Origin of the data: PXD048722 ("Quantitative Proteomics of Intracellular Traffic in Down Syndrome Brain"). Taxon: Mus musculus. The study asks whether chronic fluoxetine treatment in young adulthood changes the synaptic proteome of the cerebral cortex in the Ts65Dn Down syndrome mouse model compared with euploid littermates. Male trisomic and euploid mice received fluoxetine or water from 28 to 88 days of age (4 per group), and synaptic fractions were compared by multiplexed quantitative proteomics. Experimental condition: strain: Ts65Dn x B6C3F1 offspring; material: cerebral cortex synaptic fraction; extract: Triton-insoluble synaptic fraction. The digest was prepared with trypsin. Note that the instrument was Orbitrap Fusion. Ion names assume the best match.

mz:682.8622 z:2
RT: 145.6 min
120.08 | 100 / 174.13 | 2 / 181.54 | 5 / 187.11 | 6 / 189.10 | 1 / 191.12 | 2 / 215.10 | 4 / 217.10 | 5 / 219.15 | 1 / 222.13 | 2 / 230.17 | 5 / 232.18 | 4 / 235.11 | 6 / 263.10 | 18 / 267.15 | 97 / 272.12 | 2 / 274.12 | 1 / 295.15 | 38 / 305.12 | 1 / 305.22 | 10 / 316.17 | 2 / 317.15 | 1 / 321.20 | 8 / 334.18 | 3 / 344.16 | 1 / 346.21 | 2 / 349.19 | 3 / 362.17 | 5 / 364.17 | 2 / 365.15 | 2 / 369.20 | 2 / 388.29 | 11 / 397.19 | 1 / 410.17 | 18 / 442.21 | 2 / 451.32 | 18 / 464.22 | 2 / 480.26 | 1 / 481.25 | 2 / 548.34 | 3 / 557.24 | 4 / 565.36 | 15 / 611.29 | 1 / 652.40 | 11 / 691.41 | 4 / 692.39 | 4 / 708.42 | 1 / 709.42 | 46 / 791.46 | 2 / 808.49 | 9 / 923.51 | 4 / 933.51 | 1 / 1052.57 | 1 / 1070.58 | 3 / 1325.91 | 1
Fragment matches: 451.32 is y(1), 565.36 is y(2), 652.40 is y(3), 709.42 is y(4), 808.49 is y(5), 923.51 is y(6), 1070.58 is y(7), 295.15 is b(2), 442.21 is b(3), 557.24 is b(4), 548.34 is y(2)-NH3, 691.41 is y(4)-H2O, 692.39 is y(4)-NH3, 346.21 is y(4)-H2O++, 791.46 is y(5)-NH3, 1052.57 is y(7)-H2O, 267.15 is a(2), 187.11 is DV-CO internal, 215.10 is DV internal, 235.11 is FD-CO internal, 263.10 is FD internal, 272.12 is DVG internal, 362.17 is FDV internal, 410.17 is FFD internal, 120.08 is F immonium, 305.22 is intact tag
Possible peptides:
* FFFDVGSNK[+304.2071] - 0.99
PTMs: a TMTpro tag on K9; Theoretical neutral mass: 1363.7097 Da; Error: +0.1 ppm; Bonds covered: 7 of 8; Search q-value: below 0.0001; Neutral mass: 1363.710 Da